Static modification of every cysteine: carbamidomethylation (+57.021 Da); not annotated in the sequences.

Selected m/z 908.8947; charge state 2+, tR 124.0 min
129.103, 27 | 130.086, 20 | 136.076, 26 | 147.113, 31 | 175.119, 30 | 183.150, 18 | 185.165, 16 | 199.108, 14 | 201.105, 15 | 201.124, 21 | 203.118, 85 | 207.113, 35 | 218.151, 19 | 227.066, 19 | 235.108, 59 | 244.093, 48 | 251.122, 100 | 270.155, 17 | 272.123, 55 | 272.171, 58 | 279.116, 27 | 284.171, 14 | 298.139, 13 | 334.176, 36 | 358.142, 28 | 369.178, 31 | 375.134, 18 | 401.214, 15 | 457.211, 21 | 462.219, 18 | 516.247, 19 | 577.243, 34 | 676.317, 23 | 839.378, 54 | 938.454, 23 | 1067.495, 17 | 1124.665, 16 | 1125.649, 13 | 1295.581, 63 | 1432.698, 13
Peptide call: FMQDPMEVYVDDEAK [99%]
Chemical formula: C79H117N17O28S2
Theoretical neutral mass: 1815.7695 Da
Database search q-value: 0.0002
Protein: Spliceosome RNA helicase DDX39B homolog (hel-1, Q18212)
Precursor neutral mass: 1815.775 Da
Labelled peaks: y1-18 (129.10) | y1-17 (130.09) | Imm-Y (136.08) | y1 (147.11) | y2-17 (201.12) | y2 (218.15) | a2 (251.12) | b2 (279.12) | PME internal (358.14) | MQD internal (375.13) | PMEV internal (457.21) | y4 (462.22) | y5 (577.24) | y6 (676.32) | y7 (839.38) | y8 (938.45) | y9 (1067.50) | y11 (1295.58)

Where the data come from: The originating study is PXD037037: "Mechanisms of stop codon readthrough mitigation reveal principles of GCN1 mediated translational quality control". Species listed for the study: Caenorhabditis elegans and Homo sapiens. Peptides were produced with trypsin as the protease. Tandem mass spectra were obtained on Q Exactive HF by means of HCD fragmentation.